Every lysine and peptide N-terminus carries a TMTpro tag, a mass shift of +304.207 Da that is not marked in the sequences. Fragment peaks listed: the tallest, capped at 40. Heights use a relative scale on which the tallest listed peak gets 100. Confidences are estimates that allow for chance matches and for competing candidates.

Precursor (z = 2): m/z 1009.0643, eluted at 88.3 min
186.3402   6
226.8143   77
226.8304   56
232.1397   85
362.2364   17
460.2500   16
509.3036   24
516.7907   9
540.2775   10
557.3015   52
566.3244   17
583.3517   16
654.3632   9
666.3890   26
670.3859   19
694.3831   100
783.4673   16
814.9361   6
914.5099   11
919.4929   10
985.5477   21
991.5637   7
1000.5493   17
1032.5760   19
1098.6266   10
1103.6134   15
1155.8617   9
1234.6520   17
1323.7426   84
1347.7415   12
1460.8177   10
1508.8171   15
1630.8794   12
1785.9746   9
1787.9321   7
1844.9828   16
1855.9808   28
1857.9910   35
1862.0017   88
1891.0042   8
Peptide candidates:
  GFGQPQLAMILPLDGR 0.99
Modified residues: only the fixed ones; Calculated mass: 2016.1151 Da; Precursor mass error: -0.5 ppm; Cleavages seen: 12 of 15; Stretches of unproven order: P5-Q6, L13-D14, G15-R16
Marked peaks: 232.1397 [y2], 362.2364 [b1], 460.2500 [y4], 509.3036 [b2], 540.2775 [y5-17], 557.3015 [y5], 566.3244 [b3], 654.3632 [internal-PQLAMI], 666.3890 [a4], 670.3859 [y6], 694.3831 [b4], 783.4673 [y7], 914.5099 [y8], 919.4929 [b6], 985.5477 [y9], 1000.5493 [precursor-17^2], 1032.5760 [b7], 1098.6266 [y10], 1103.6134 [b8], 1234.6520 [b9], 1323.7426 [y12], 1347.7415 [b10], 1460.8177 [b11], 1508.8171 [y14], 1785.9746 [b14]

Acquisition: The peptides result from digestion with trypsin. Data acquired on Orbitrap Fusion Lumos.